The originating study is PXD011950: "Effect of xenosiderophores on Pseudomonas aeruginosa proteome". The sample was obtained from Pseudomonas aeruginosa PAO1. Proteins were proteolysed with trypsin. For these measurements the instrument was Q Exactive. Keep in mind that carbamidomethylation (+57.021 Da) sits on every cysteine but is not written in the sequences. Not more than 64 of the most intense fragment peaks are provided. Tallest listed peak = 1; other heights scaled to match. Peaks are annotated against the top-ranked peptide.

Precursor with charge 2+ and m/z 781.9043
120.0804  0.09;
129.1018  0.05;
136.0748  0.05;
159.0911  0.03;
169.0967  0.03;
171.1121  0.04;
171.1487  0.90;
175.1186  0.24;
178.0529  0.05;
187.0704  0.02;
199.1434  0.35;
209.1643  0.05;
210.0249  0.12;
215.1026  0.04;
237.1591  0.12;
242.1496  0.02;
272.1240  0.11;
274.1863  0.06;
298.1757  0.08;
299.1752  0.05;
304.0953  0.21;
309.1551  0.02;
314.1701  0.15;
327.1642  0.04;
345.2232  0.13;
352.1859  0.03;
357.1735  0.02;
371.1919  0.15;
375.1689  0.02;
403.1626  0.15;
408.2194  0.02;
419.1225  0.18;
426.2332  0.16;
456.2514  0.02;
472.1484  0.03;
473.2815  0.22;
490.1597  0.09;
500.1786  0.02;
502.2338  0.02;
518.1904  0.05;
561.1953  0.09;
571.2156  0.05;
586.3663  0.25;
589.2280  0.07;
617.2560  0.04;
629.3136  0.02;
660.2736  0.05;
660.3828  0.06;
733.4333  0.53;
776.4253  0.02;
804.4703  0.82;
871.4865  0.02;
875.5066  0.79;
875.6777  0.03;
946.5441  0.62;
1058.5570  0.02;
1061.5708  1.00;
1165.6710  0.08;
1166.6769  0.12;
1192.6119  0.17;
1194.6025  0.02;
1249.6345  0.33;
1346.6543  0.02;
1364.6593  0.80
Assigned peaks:
| m/z | ion |
|---|---|
| 175.12 | y1 +R |
| 274.19 | y2 +V |
| 345.22 | y3 +A |
| 473.28 | y4 +Q |
| 586.37 | y5 +I |
| 733.43 | y6 +F |
| 804.47 | y7 +A |
| 875.51 | y8 +A |
| 946.54 | y9 +A |
| 1061.57 | y10 +D |
| 1192.61 | y11 +M |
| 1249.63 | y12 +G |
| 1364.66 | y13 +D |
| 199.14 | b2 +VV |
| 314.17 | b3 +D |
| 371.19 | b4 +G |
| 502.23 | b5 +M |
| 617.26 | b6 +D |
| 456.25 | y4-17 |
| 1346.65 | y13-18 |
| 171.15 | a2 |
| 171.11 | internal AV |
| 187.07 | internal DA |
| 215.10 | internal VD |
| 242.15 | internal IQ |
| 272.12 | internal VDG |
| 304.10 | internal DGM |
| 403.16 | internal VDGM |
| 419.12 | internal DGMD |
| 120.08 | immonium F |
Best hit: VVDGMDAAAFIQAVR, probability 0.99
PTMs: none; Theoretical neutral mass: 1561.7923 Da; Protein: Lipoamide acyltransferase component of branched-chain alpha-keto acid dehydrogenase complex (bkdB, Q9I1M0); Organism: Pseudomonas aeruginosa; Stretches of unproven order: none